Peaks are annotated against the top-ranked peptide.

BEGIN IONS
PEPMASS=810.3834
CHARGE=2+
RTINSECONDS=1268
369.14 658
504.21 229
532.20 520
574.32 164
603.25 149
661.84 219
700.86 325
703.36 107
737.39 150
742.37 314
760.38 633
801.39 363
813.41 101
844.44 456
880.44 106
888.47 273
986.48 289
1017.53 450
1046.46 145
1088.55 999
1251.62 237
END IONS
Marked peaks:
y6: 574.32
y7: 703.36
y8: 760.38
y9: 888.47
y10: 1017.53
y11: 1088.55
y12: 1251.62
y13^2+: 661.84
b4: 369.14
b5: 532.20
b6: 603.25
b10: 1046.46
y8-H2O: 742.37
a5: 504.21
p-H2O^2+: 801.39
Suggested sequence: [-17.0265]-QGEAYAEKGEGGIAEK
Match confidence: very strong, 99%
Molecular formula: C69H106N18O27 | Calculated mass: 1618.7475 Da | Intensity explained: 79% | Backbone bonds with an ion: 8 of 15 | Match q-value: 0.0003

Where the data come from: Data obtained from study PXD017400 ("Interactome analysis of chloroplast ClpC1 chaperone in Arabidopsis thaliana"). This sample is of Arabidopsis thaliana origin. Experimental condition: material: rosette leaf, StrepTactin affinity eluate. Digestion protease: trypsin. MS used: Q Exactive.